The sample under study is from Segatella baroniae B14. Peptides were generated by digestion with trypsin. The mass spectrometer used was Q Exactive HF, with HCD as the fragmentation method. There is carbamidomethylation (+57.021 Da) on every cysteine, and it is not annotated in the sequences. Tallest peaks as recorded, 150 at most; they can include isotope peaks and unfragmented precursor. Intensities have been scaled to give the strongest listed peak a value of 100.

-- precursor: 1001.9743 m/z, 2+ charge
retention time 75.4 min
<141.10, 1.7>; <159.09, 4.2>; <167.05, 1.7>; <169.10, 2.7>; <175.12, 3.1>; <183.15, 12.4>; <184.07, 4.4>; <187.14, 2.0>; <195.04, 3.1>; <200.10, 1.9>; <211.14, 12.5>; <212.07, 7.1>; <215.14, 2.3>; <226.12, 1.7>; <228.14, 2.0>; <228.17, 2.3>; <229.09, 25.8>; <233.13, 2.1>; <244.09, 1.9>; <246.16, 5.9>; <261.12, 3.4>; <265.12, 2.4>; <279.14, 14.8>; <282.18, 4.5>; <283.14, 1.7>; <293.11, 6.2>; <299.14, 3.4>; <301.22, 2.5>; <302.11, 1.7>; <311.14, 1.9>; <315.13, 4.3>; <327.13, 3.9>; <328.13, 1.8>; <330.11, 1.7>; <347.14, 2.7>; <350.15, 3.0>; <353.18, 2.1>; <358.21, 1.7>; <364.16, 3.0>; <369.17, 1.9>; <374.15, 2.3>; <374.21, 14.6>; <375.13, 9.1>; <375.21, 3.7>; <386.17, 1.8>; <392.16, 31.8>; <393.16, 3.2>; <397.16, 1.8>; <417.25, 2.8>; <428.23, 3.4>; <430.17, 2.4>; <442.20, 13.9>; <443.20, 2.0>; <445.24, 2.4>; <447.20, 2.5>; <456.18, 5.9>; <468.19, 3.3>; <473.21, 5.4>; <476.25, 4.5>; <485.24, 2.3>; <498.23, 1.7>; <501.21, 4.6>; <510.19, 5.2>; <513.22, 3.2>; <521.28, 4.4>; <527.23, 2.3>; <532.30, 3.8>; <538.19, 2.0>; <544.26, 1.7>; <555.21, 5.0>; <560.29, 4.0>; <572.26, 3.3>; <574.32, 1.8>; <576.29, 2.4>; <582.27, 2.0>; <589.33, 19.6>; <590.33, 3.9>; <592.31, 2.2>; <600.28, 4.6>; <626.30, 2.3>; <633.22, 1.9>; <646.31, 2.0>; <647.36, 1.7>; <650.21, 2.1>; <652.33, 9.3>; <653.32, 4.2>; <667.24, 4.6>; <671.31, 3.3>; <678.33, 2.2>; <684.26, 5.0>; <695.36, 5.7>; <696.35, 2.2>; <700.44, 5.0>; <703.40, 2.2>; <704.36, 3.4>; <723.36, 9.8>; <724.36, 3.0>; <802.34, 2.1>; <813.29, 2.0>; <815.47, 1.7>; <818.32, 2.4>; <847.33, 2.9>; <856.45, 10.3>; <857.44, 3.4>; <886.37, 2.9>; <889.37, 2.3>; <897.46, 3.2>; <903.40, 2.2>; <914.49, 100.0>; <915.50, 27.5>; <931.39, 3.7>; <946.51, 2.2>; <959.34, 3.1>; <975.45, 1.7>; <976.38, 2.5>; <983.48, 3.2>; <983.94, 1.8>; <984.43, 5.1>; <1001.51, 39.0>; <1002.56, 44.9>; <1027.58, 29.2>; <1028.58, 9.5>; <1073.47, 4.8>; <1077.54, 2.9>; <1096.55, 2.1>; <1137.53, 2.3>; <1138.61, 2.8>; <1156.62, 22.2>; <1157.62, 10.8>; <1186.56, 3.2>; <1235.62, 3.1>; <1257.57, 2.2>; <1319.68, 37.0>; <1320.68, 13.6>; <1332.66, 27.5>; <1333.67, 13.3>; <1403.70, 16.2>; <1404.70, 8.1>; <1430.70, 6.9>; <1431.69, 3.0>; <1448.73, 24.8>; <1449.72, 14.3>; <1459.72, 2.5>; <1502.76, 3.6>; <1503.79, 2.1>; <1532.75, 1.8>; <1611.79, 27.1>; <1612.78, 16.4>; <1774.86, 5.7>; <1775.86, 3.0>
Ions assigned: 175.12 = y1; 246.16 = y2; 476.25 = y4; 589.33 = y5; 704.36 = y6; 914.49 = y8; 1027.58 = y9; 1156.62 = y10; 1319.68 = y11; 1448.73 = y12; 1611.79 = y13; 1774.86 = y14; 229.09 = b2; 392.16 = b3; 555.21 = b4; 684.26 = b5; 847.33 = b6; 976.38 = b7; 1138.61 = y10-H2O; 1430.70 = y12-H2O; 212.07 = b2-NH3; 375.13 = b3-NH3; 538.19 = b4-NH3; 667.24 = b5-NH3; 959.34 = b7-NH3; 364.16 = a3; 527.23 = a4; 183.15 = int. IP-CO; 187.14 = int. LT-CO; 211.14 = int. IP; 215.14 = int. LT; 265.12 = int. YE-CO; 293.11 = int. YE; 299.14 = int. YY-CO; 327.13 = int. YY; 456.18 = int. YYE; 393.16 = b3 M+1; 590.33 = y5 M+1; 915.50 = y8 M+1; 1028.58 = y9 M+1; 1157.62 = y10 M+1; 1320.68 = y11 M+1; 1431.69 = y12-H2O M+1; 1449.72 = y12 M+1; 1612.78 = y13 M+1; 1775.86 = y14 M+1
Candidate: NNYYEYEIPLDLTEAR
Conf.: 0.99
Other candidates: none
Mods: none | Elemental formula: C90H131N21O31 | Calculated monoisotopic mass: 2001.9320 Da | Precursor error: +1.0 ppm | Cleavages seen: 12 of 15 | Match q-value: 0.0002 | Source protein: Gliding motility protein SprA N-terminal domain-containing protein (PBR_1757, D8DYD6) | Protein positions: 1384-1399 | Taxon: Segatella baroniae | Precursor neutral mass: 2001.934 Da
Probably mixed in: AGADWVAPSAMMDGQIAAIK [z=2] - 200.10 = b3; 315.13 = b4; 501.21 = b5; 600.28 = b6; 671.31 = b7; 700.44 = y7; 815.47 = y8; 1077.54 = y10; 1235.62 = y12; 1332.66 = y13; 1403.70 = y14